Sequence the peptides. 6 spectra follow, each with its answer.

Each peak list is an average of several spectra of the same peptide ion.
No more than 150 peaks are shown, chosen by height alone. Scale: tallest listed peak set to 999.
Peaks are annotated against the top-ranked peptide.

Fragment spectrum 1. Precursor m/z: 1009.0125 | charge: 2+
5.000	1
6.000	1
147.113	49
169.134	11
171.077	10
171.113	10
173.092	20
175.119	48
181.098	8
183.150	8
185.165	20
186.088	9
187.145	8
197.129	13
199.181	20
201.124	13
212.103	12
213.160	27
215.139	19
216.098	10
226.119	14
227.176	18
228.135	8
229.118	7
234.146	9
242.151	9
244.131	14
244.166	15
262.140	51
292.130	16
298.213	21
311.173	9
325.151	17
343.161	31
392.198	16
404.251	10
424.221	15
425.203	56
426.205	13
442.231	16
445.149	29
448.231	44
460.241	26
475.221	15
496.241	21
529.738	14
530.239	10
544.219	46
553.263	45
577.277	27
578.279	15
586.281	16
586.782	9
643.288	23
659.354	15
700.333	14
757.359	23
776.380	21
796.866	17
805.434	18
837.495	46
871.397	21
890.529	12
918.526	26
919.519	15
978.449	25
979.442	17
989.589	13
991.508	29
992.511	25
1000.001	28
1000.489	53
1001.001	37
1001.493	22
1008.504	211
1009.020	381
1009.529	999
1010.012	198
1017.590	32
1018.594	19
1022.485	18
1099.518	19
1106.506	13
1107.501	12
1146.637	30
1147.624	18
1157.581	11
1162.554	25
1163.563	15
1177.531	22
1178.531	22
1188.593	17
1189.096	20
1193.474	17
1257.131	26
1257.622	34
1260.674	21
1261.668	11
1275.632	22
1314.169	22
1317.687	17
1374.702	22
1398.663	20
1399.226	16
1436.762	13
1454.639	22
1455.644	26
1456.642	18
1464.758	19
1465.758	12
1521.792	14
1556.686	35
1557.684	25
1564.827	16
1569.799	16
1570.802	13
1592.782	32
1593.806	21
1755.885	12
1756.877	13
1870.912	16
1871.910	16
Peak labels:
  147.113 y1+
  244.131 y2-H2O+
  262.140 y2+
  292.130 b2+
  325.151 internal VEN-H2O
  343.161 internal VEN
  425.203 y3+
  426.205 y3+ isotope
  448.231 b3+
  496.241 y4+
  553.263 y5+
  659.354 b11++
  700.333 y6+
  757.359 y7+
  805.434 b6+
  871.397 y8+
  890.529 a7+
  918.526 b7+
  919.519 b7+ isotope
  989.589 a8+
  1000.001 parent-H2O++
  1000.489 parent-NH3++
  1001.001 parent-NH3++ isotope
  1001.493 parent-NH3++ 2nd isotope
  1009.020 parent++
  1017.590 b8+
  1018.594 b8+ isotope
  1099.518 y10+
  1146.637 b9+
  1147.624 b9+ isotope
  1260.674 b10+
  1261.668 b10+ isotope
  1317.687 b11+
  1436.762 a12+
  1464.758 b12+
  1465.758 b12+ isotope
  1521.792 b13+
  1569.799 y14+
  1570.802 y14+ isotope
  1755.885 b15+
  1756.877 b15+ isotope
  1870.912 b16+
  1871.910 b16+ isotope
Assignment: YQRPLFIVENGFGAYDK (high)
Calculated mass: 2016.0105 Da
Protein's organism: Escherichia coli

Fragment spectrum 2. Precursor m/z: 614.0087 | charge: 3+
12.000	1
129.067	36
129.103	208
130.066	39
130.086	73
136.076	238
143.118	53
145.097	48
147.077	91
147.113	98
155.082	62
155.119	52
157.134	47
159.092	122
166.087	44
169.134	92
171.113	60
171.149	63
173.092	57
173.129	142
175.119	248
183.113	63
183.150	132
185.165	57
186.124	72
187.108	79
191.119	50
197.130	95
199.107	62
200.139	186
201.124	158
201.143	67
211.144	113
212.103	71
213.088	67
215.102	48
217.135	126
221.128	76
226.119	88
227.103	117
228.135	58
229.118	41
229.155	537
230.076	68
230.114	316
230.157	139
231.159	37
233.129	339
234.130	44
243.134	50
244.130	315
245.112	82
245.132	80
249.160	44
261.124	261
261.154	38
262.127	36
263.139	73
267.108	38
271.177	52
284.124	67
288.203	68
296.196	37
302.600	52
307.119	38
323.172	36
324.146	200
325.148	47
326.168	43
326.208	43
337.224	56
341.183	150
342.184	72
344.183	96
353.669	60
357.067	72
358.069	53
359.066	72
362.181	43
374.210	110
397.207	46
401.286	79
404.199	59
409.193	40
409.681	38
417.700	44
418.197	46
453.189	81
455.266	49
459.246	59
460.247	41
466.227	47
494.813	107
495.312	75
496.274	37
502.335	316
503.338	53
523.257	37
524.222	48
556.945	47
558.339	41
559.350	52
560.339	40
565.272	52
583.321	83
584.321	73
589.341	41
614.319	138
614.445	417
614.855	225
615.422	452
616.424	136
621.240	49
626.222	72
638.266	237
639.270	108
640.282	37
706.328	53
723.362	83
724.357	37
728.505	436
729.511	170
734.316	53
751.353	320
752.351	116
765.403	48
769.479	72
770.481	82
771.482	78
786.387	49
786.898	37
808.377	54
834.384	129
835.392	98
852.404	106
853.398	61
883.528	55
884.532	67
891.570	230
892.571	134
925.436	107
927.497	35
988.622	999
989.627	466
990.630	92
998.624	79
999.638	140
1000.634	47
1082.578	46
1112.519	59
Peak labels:
  136.076 imm Y
  159.092 imm W
  175.119 y1+
  271.177 y2-NH3+
  288.203 y2+
  324.146 b2+
  325.148 b2+ isotope
  374.210 internal PYL
  401.286 y3+
  417.700 b7-H2O++
  418.197 b7-H2O++ isotope
  453.189 b3+
  466.227 b8-H2O++
  494.813 y8++
  495.312 y8++ isotope
  502.335 y4+
  503.338 y4+ isotope
  524.222 b4+
  621.240 b5-NH3+
  638.266 b5+
  639.270 b5+ isotope
  640.282 b5+ 2nd isotope
  723.362 a6+
  724.357 a6+ isotope
  728.505 y6+
  729.511 y6+ isotope
  751.353 b6+
  752.351 b6+ isotope
  834.384 b7-H2O+
  835.392 b7-H2O+ isotope
  852.404 b7+
  853.398 b7+ isotope
  891.570 y7+
  892.571 y7+ isotope
  988.622 y8+
  989.627 y8+ isotope
  990.630 y8+ 2nd isotope
  1112.519 b9+
Assignment: WHEANLTPYLLTLLR (high)
Calculated mass: 1839.0043 Da

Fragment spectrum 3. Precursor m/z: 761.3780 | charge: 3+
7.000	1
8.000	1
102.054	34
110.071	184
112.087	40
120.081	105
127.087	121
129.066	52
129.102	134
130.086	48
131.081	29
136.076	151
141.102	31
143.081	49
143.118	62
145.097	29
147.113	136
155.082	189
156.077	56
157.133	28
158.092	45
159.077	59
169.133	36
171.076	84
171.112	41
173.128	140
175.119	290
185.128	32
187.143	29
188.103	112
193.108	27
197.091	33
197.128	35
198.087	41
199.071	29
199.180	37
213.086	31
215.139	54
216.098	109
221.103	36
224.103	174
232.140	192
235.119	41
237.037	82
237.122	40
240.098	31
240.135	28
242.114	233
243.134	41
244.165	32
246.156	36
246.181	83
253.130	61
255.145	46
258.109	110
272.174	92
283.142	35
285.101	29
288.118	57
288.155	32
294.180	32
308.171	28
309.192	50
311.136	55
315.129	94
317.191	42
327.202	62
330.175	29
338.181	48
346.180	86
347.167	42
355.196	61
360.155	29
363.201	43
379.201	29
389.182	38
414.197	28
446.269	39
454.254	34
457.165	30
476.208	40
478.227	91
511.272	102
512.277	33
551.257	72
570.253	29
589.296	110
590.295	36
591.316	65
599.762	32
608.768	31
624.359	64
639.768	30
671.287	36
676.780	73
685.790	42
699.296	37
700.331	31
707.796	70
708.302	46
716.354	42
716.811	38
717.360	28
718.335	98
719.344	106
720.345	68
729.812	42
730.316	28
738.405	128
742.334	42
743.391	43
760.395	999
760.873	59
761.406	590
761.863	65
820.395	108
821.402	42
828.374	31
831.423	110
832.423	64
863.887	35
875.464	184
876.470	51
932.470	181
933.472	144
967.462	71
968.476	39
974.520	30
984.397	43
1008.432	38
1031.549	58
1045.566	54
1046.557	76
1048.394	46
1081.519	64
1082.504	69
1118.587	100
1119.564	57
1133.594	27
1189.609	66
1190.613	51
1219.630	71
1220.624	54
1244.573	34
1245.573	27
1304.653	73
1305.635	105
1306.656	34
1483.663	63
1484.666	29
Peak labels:
  110.071 imm H
  112.087 imm R-NH3
  127.087 a2+
  155.082 b2+
  158.092 y1-NH3+
  175.119 y1+
  224.103 b3-H2O+
  242.114 b3+
  246.156 y2+
  288.155 internal SIS
  308.171 internal IGH
  317.191 y3+
  327.202 a4+
  355.196 b4+
  454.254 y4+
  511.272 y5+
  512.277 y5+ isotope
  624.359 y6+
  738.405 y7+
  820.395 y15-NH3++
  875.464 y8+
  876.470 y8+ isotope
  974.520 y9+
  1031.549 y10+
  1118.587 y11+
  1219.630 y12+
  1220.624 y12+ isotope
Assignment: GPSISIATAC(hex)TSGVHNIGHAAR (high)
Calculated mass: 2281.1121 Da
Protein's organism: Escherichia coli

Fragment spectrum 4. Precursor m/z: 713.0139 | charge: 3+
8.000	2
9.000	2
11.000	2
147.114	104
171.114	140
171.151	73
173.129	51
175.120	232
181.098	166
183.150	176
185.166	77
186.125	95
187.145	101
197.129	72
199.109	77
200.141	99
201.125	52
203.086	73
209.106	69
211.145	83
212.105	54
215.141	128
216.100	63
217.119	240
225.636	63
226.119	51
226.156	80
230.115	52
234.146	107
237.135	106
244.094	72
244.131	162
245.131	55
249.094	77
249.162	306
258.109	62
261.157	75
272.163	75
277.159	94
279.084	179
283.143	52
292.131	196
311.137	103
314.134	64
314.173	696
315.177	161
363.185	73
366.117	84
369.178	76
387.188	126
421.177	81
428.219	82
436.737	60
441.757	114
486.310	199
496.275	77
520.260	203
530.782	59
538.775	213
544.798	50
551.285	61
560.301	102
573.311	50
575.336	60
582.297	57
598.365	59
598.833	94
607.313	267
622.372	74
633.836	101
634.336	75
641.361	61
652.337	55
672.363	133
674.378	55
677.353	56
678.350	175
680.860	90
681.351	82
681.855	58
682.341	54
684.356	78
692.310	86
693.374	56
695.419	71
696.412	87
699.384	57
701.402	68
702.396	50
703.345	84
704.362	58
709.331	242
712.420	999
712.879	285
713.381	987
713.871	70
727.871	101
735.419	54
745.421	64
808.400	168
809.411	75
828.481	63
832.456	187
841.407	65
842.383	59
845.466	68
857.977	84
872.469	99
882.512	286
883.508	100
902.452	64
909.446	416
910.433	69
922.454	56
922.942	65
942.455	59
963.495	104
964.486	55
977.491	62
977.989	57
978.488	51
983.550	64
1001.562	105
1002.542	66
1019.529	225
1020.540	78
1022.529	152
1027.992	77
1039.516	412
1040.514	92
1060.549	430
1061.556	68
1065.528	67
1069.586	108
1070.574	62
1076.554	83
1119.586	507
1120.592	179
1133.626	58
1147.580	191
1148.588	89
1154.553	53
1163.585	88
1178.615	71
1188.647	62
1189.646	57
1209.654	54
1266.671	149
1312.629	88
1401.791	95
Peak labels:
  147.114 y1+
  244.131 y2-NH3+
  245.131 y2-NH3+ isotope
  249.162 a2+
  261.157 y2+
  277.159 b2+
  441.757 y8++
  486.310 y4+
  633.836 y12++
  634.336 y12++ isotope
  672.363 y6+
  727.871 y14++
  882.512 y8+
  883.508 y8+ isotope
  922.454 y17-NH3++
  922.942 y17-NH3++ isotope
  983.550 y9+
  1209.654 y11+
  1266.671 y12+
Assignment: YLQDYGMGPETPLGEPKNK (high)
Calculated mass: 2136.0198 Da
Protein's organism: Escherichia coli

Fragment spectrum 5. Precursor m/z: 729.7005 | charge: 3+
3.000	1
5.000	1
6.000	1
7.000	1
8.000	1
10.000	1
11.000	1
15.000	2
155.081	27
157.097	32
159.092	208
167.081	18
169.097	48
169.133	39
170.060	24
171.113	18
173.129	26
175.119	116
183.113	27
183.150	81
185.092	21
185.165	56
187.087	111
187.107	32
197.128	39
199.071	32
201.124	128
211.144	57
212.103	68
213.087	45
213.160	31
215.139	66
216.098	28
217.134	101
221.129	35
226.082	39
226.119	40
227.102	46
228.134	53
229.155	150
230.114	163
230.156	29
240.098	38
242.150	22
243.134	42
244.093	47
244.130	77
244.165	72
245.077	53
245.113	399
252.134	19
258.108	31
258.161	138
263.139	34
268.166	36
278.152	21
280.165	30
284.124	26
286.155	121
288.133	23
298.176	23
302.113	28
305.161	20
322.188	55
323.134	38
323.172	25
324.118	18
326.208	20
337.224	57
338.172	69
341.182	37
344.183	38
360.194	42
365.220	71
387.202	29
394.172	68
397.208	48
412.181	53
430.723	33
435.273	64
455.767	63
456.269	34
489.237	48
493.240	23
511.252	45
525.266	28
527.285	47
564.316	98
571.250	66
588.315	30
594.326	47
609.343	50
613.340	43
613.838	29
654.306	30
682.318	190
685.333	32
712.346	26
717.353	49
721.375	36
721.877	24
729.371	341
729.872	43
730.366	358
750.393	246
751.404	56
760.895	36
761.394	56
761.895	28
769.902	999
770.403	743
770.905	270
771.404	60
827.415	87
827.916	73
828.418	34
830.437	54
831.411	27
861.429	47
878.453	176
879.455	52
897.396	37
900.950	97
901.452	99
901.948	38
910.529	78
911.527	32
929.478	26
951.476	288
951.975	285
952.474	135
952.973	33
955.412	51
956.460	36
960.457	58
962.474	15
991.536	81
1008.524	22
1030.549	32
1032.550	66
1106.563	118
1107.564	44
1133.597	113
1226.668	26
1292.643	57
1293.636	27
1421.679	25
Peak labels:
  159.092 imm W
  175.119 y1+
  258.161 a2+
  286.155 b2+
  387.202 b3+
  455.767 y7++
  456.269 y7++ isotope
  613.340 y10++
  613.838 y10++ isotope
  721.375 y12++
  721.877 y12++ isotope
  760.895 y13-H2O++
  761.394 y13-NH3++
  761.895 y13-NH3++ isotope
  769.902 y13++
  770.403 y13++ isotope
  770.905 y13++ 2nd isotope
  771.404 y13++ 3rd isotope
  827.415 y14++
  827.916 y14++ isotope
  828.418 y14++ 2nd isotope
  900.950 y15++
  901.452 y15++ isotope
  901.948 y15++ 2nd isotope
  910.529 y7+
  911.527 y7+ isotope
  951.476 y16++
  951.975 y16++ isotope
  952.474 y16++ 2nd isotope
  952.973 y16++ 3rd isotope
  1008.524 y8-NH3+
Assignment: VWTFDPSESIDIAFFTRR (fairly high)
Calculated mass: 2186.0797 Da

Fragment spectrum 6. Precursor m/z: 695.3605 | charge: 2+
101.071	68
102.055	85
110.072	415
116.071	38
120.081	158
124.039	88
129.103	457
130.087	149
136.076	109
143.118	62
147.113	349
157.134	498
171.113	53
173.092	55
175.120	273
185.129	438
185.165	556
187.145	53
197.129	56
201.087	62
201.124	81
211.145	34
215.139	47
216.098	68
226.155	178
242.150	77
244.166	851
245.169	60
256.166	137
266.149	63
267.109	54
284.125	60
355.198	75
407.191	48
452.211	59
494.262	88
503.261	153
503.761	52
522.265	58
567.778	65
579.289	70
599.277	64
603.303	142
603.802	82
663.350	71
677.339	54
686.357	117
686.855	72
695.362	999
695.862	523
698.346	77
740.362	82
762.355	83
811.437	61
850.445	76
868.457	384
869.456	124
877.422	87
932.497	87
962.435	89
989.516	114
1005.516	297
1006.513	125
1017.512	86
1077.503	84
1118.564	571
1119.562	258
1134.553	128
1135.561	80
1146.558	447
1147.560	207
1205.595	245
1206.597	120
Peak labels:
  102.055 imm E
  110.072 imm H
  120.081 imm F
  129.103 y1-H2O+
  130.087 y1-NH3+
  143.118 internal GI-CO
  147.113 y1+
  157.134 a2+
  171.113 internal GI
  173.092 internal AE-CO
  185.129 b2+
  201.087 internal AE
  226.155 y2-H2O+
  244.166 y2+
  245.169 y2+ isotope
  256.166 b3+
  267.109 internal EH
  452.211 y4+
  494.262 y9-H2O++
  503.261 y9++
  503.761 y9++ isotope
  522.265 b5+
  567.778 y10++
  579.289 b6+
  599.277 y5+
  603.303 y11++
  603.802 y11++ isotope
  686.357 parent-H2O++
  686.855 parent-H2O++ isotope
  695.362 parent++
  695.862 parent++ isotope
  698.346 y6+
  811.437 y7+
  850.445 y8-H2O+
  868.457 y8+
  869.456 y8+ isotope
  1005.516 y9+
  1006.513 y9+ isotope
  1118.564 a11+
  1119.562 a11+ isotope
  1134.553 y10+
  1135.561 y10+ isotope
  1146.558 b11+
  1147.560 b11+ isotope
  1205.595 y11+
  1206.597 y11+ isotope
Assignment: ALAEHGIVFGEPK, carrying a sodium ion in place of a proton (+21.982 Da) at an undetermined site (high)
Protein's organism: Escherichia coli

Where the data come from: Organism of origin: Escherichia coli. Fragmentation was done with HCD.